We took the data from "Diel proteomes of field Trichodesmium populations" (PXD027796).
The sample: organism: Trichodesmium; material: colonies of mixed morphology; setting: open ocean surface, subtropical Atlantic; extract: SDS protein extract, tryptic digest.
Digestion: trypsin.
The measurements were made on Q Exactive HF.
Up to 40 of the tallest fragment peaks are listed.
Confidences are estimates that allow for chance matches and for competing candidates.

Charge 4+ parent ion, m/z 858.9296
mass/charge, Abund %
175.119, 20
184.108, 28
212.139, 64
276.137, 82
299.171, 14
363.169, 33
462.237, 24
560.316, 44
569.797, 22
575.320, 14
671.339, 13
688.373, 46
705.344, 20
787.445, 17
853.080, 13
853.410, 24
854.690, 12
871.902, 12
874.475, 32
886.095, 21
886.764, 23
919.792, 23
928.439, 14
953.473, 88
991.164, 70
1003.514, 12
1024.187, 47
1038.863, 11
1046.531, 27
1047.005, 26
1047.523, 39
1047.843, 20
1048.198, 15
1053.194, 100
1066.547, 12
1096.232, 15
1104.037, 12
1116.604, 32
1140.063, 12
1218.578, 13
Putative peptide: M[Oxidation]KSVLSTTVASADLAGRFPSGSDLESVQGSLQR with a sodium ion in place of a proton (+21.982 Da); the site is not settled
Confidence: 0.40
Neutral mass: 3431.689 Da
Peak annotations: [(1053.194, "y31+++"), (953.473, "y28+++"), (276.137, "b2"), (991.164, "y29+++"), (212.139, "b2-CH4SO"), (1024.187, "y30+++"), (688.373, "y6"), (560.316, "y5"), (363.169, "b3"), (1116.604, "y10"), (874.475, "y8"), (462.237, "b4"), (175.119, "y1"), (787.445, "y7"), (575.320, "b5"), (299.171, "b3-CH4SO"), (671.339, "y6-NH3"), (1003.514, "y9")]